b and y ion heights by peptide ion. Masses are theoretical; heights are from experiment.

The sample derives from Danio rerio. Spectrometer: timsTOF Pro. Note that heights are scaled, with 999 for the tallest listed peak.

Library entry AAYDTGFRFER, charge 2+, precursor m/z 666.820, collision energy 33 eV
304.162 567 y2
306.145 431 b3
421.172 631 b4
451.230 639 y3
522.219 384 b5
579.241 272 b6
607.331 999 y4
726.309 200 b7
754.399 88 y5
811.421 408 y6
882.410 264 b8
912.469 344 y7
1027.496 96 y8
1029.479 248 b9
1158.521 607 b10
1190.559 184 y9

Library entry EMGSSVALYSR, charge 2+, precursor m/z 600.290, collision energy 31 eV
262.151 447 y2
318.112 355 b3
425.214 618 y3
538.298 762 y4
609.336 999 y5
708.404 486 y6
795.436 263 y7
882.468 118 y8
939.489 434 y9

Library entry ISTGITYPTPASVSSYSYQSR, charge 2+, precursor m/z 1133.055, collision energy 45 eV
359.193 409 b4
390.210 117 y3
472.277 389 b5
553.273 71 y4
573.324 999 b6
640.305 58 y5
736.388 726 b7
803.368 221 y6
833.440 266 b8
890.400 188 y7
934.488 318 b9
977.432 143 y8
1031.541 71 b10
1076.501 84 y9
1102.578 246 b11
1163.533 91 y10
1189.610 58 b12
1234.570 58 y11
1331.623 58 y12
1375.710 175 b14
1529.723 162 y14
1625.806 149 b16
1692.786 58 y15

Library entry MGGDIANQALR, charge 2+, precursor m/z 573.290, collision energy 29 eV
246.091 153 b3
288.203 122 y2
359.240 130 y3
361.118 133 b4
474.202 236 b5
487.299 142 y4
545.239 28 b6
601.342 411 y5
659.282 139 b7
672.379 999 y6
785.463 319 y7
787.340 28 b8
858.377 61 b9
900.490 130 y8
957.511 144 y9
1014.533 142 y10

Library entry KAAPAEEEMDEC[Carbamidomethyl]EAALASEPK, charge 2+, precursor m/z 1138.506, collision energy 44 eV
244.166 811 y2
373.208 792 y3
439.266 641 b5
460.240 452 y4
531.277 471 y5
644.361 452 y6
697.352 528 b7
715.398 358 y7
786.436 754 y8
915.478 207 y9
957.435 999 b9
1072.462 698 b10
1201.504 189 b11

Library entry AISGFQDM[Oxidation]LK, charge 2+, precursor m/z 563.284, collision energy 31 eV
272.160 128 b3
329.182 436 b4
407.232 712 y3
522.259 489 y4
650.318 999 y5
797.386 128 y6
854.408 574 y7
941.440 808 y8

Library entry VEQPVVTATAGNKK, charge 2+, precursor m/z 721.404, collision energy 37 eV
229.118 247 b2
357.177 999 b3
389.251 205 y3
446.272 273 y4
454.230 252 b4
517.309 263 y5
553.298 152 b5
618.357 184 y6
652.366 226 b6
689.394 294 y7
753.414 216 b7
790.442 405 y8
889.510 105 y9
988.579 279 y10
1053.557 53 b11
1085.631 479 y11
1213.690 105 y12

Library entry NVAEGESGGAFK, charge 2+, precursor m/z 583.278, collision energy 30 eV
414.198 269 b4
422.240 807 y4
471.220 442 b5
566.293 711 y6
695.336 960 y7
752.357 538 y8
881.400 999 y9
952.437 173 y10

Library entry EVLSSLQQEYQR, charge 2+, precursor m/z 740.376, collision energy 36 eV
229.118 734 b2
303.178 718 y2
342.202 999 b3
429.234 734 b4
466.241 843 y3
595.283 156 y4
629.350 734 b6
723.342 578 y5
851.401 578 y6
964.485 219 y7
1051.517 453 y8
1138.549 687 y9
1251.633 219 y10

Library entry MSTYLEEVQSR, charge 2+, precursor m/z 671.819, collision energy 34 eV
262.151 147 y2
320.127 602 b3
390.210 676 y3
483.191 176 b4
489.278 132 y4
596.275 323 b5
618.321 455 y5
747.363 999 y6
854.360 132 b7
860.447 867 y7
1023.511 338 y8
1124.558 132 y9
1211.590 132 y10